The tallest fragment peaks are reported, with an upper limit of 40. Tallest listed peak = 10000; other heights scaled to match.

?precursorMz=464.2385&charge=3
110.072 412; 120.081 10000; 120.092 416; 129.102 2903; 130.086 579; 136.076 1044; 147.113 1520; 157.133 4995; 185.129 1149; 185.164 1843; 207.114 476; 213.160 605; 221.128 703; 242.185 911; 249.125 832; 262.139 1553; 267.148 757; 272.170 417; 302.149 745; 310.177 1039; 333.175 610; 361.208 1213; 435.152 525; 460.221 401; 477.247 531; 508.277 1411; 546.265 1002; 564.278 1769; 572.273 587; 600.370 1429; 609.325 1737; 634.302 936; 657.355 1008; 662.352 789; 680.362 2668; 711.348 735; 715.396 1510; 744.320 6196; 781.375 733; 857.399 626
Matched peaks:
120.08,F immonium
129.10,y1-H2O
680.36,y6
564.28,b5
609.33,y5
262.14,y2
147.11,y1
508.28,y4
361.21,y3
136.08,Y immonium
546.27,b5-H2O
249.13,int TF
662.35,y6-H2O
711.35,b6
221.13,int TF-CO
130.09,y1-NH3
477.25,b4
460.22,b4-NH3
What it could be:
- KYGQSFATFVDK, confident, 99%
Calculated monoisotopic mass: 1389.6929 Da
Precursor mass error: +0.6 ppm
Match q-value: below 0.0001
Observed mass: 1389.694 Da
Residues whose order the peaks leave open: K1-Q4

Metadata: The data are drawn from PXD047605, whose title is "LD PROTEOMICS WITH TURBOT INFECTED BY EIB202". Sample: Scophthalmus maximus. The sample: material: liver lipid droplets; time: 48 hours post-injection; treatment: PBS injection (control). Enzyme: trypsin. Acquisition: HCD on Q Exactive HF.